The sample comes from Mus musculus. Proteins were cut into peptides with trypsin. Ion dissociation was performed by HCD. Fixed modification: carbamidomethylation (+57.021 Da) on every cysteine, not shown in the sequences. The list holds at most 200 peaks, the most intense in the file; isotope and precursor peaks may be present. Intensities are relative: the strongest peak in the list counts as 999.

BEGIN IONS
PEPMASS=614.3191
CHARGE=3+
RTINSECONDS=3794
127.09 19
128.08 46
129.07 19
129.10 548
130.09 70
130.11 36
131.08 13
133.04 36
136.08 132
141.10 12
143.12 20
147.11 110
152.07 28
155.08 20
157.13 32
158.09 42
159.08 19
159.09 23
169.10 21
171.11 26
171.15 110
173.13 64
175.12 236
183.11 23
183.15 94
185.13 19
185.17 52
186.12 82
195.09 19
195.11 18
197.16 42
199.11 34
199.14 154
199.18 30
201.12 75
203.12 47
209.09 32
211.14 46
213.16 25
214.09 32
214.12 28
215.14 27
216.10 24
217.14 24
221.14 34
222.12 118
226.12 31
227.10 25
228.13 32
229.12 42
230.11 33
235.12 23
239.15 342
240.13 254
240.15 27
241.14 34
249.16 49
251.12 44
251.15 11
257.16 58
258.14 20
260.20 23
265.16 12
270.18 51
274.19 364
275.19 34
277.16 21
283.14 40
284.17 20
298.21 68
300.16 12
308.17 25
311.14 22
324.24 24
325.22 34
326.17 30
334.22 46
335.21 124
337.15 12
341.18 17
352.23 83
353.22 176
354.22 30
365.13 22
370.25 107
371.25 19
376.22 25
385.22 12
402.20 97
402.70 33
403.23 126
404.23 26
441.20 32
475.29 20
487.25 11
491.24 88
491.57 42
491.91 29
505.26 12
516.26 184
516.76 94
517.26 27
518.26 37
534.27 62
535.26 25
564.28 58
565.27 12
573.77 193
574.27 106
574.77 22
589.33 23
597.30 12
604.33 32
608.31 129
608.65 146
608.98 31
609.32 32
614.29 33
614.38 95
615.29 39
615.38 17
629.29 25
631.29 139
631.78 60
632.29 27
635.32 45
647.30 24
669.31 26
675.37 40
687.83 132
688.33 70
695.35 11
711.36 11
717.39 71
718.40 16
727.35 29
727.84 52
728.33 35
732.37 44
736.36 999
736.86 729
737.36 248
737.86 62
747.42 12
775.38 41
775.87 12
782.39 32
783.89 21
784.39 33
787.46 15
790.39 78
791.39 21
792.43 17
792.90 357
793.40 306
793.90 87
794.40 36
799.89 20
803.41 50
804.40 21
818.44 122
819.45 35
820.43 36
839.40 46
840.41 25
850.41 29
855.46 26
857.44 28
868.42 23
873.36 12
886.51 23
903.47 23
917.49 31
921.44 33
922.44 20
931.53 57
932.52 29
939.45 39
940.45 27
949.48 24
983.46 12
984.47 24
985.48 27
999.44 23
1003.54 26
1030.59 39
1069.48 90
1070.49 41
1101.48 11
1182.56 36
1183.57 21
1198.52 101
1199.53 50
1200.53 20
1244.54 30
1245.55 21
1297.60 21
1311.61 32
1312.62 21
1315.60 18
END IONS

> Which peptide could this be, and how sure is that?
QKLPLDDLDREDEVR
P(correct): 0.99

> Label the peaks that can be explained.
158.09  y1-NH3
175.12  y1
183.15  internal-LP-CO
201.12  internal-LD-CO
211.14  internal-LP
229.12  internal-LD
239.15  b2-H2O
240.13  b2-NH3
240.15  b2-H2O isotope
241.14  b2-NH3 isotope
251.12  y4-NH3++
257.16  b2
274.19  y2
275.19  y2 isotope
326.17  internal-PLD
352.23  b3-H2O
353.22  b3-NH3
354.22  b3-NH3 isotope
370.25  b3
371.25  b3 isotope
385.22  y3-H2O
402.20  y6++
402.70  y6++ isotope
403.23  y3
441.20  internal-PLDD
491.24  y12+++
491.57  y12+++ isotope
491.91  y12+++ 2nd isotope
516.26  y8++
516.76  y8++ isotope
518.26  y4
573.77  y9++
574.27  y9++ isotope
574.77  y9++ 2nd isotope
608.31  precursor-H2O+++
608.65  precursor-H2O+++ isotope
608.98  precursor-H2O+++ 2nd isotope
609.32  precursor-H2O+++ 3rd isotope
629.29  y5-H2O
631.29  y10++
631.78  y10++ isotope
632.29  y10++ 2nd isotope
647.30  y5
669.31  internal-PLDDLD
687.83  y11++
688.33  y11++ isotope
727.35  y12-H2O++
727.84  y12-NH3++
736.36  y12++
736.86  y12++ isotope
737.36  y12++ 2nd isotope
737.86  y12++ 3rd isotope
775.38  b13-H2O++
775.87  b13-NH3++
783.89  y13-H2O++
784.39  b13++
792.43  b7-H2O
792.90  y13++
793.40  y13++ isotope
793.90  y13++ 2nd isotope
794.40  y13++ 3rd isotope
1244.54  y10-NH3
1245.55  y10-NH3 isotope